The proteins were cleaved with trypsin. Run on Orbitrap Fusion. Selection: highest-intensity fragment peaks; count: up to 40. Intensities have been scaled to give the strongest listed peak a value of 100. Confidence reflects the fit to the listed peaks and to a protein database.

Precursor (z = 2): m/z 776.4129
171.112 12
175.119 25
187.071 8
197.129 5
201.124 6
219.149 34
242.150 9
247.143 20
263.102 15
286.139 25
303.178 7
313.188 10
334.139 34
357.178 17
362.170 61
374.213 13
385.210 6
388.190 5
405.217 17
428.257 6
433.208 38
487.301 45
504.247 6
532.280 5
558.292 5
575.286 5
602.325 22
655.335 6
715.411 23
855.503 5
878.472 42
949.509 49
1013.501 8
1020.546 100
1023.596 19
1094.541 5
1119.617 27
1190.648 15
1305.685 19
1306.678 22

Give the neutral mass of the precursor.
Taking the proton mass 1.00728 off the m/z and then multiplying by 2 gives 1550.811 Da.

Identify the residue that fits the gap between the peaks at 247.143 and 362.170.
A residue mass of 115.027, that of aspartate (D), matches the observed gap of 115.027.

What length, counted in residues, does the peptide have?
Length: 14 residues.

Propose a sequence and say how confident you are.
VFDAVAAYLDIAQR - high

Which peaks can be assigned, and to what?
m/z 1020.546: y9+
m/z 362.170: b3+
m/z 949.509: y8+
m/z 487.301: y4+
m/z 878.472: y7+
m/z 433.208: b4+
m/z 334.139: int(FDA)
m/z 219.149: a2+
m/z 1119.617: y10+
m/z 286.139: int(DAV)
m/z 175.119: y1+
m/z 715.411: y6+
m/z 1306.678: y12+ isotope
m/z 602.325: y5+
m/z 247.143: b2+
m/z 1305.685: y12+
m/z 357.178: int(DAVA)
m/z 263.102: int(FD)
m/z 1190.648: y11+
m/z 374.213: y3+
m/z 171.112: int(AV)
m/z 313.188: int(IAQ)
m/z 242.150: int(AVA)
m/z 187.071: int(DA)
m/z 303.178: y2+
m/z 532.280: b5+
Apparently also in the isolation window: AFWHLPEAAAVLPAPGASALIAR (3+, m/z 777.10): b5+ 655.335, y9+ 855.503, y11+ 1023.596, b10+ 1094.541